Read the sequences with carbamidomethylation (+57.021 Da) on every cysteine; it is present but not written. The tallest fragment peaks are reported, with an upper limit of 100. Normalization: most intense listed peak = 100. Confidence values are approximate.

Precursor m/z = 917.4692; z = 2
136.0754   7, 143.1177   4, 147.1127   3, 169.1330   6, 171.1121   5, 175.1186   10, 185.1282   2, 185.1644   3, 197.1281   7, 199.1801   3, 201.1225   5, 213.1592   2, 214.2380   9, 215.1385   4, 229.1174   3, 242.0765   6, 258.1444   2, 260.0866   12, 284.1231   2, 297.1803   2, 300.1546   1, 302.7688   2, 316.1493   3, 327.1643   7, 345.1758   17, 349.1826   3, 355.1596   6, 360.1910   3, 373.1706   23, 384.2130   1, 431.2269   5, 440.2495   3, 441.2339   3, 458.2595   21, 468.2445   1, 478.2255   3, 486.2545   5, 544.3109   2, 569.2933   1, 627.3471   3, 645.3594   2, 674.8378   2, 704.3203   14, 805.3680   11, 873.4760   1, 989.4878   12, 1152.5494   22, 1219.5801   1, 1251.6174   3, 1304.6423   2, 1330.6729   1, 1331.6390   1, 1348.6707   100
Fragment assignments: 175.12: y1+ +R | 349.18: y3+ +SS | 478.23: y4+ +E | 704.32: y6+ +PE | 805.37: y7+ +T | 989.49: y9+ +AL | 1152.55: y10+ +Y | 1251.62: y11+ +V | 1348.67: y12+ +P | 674.84: y12++ | 229.12: b2+ +ID | 316.15: b3+ +S | 373.17: b4+ +G | 486.25: b5+ +I | 1331.64: y12-NH3+ | 355.16: b4-H2O+ | 468.24: b5-H2O+ | 201.12: a2+ | 345.18: a4+ | 458.26: a5+ | 143.12: GI-CO internal | 169.13: PV-CO internal | 171.11: GI internal | 185.13: AL internal | 197.13: PV internal | 215.14: LT internal | 242.08: DSG-H2O internal | 258.14: SGI internal | 260.09: DSG internal | 360.19: PVY internal | 431.23: PVYA internal | 441.23: LTPE internal | 544.31: PVYAL internal | 645.36: PVYALT internal | 136.08: imm(Y)
Assignment: IDSGIPVYALTPEESSR (confidence 0.99)
Mods: none
Formula: C80H128N20O29
Calculated mass: 1832.9156 Da
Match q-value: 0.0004
Neutral mass: 1832.924 Da

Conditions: Peptides were produced with trypsin as the protease. Acquisition instrument: Q Exactive.